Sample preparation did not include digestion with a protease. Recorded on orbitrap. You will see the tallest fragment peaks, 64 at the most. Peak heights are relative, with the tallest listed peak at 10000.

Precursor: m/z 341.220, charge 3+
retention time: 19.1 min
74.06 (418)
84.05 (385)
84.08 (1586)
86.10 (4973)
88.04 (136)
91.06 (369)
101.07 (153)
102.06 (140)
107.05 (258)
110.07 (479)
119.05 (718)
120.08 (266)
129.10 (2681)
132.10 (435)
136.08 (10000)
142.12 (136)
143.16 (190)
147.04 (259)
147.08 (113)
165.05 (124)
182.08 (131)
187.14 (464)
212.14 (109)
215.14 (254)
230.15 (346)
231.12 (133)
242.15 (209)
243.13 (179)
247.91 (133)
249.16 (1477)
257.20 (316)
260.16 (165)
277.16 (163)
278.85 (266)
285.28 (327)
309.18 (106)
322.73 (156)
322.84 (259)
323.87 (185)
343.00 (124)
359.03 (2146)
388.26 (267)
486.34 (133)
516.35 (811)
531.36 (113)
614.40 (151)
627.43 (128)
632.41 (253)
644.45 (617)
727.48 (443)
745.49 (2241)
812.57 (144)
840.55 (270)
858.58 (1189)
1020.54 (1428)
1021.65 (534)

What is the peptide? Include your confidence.
YLTKKKQL
Probability: 0.99

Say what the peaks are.
imm. T: 74.06
imm. Q-NH3: 84.05
imm. K-NH3: 84.08
imm. L/I: 86.10
imm. Q: 101.07
y1: 132.10
imm. Y: 136.08
internal-LT-CO: 187.14
internal-TK-H2O: 212.14
internal-LT: 215.14
internal-TK: 230.15
y2-H2O: 242.15
y2-NH3: 243.13
a2: 249.16
internal-KK: 257.20
y2: 260.16
b2: 277.16
b5-NH3(2+): 309.18
y5(2+): 322.73
y3: 388.26
internal-TKKK: 486.34
y4: 516.35
y5-NH3: 627.43
y5: 644.45
y6-H2O: 727.48
y6: 745.49
y7: 858.58
parent: 1021.65

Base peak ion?
The peak at m/z 136.08 is assigned to imm. Y, which represents the immonium ion of tyrosine.

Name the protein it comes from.
CD109 antigen (CD109, Q6YHK3), residues 938 to 945.

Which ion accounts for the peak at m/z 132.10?
The peak at m/z 132.10 belongs to y1, i.e. the last residue (L), charge 1+.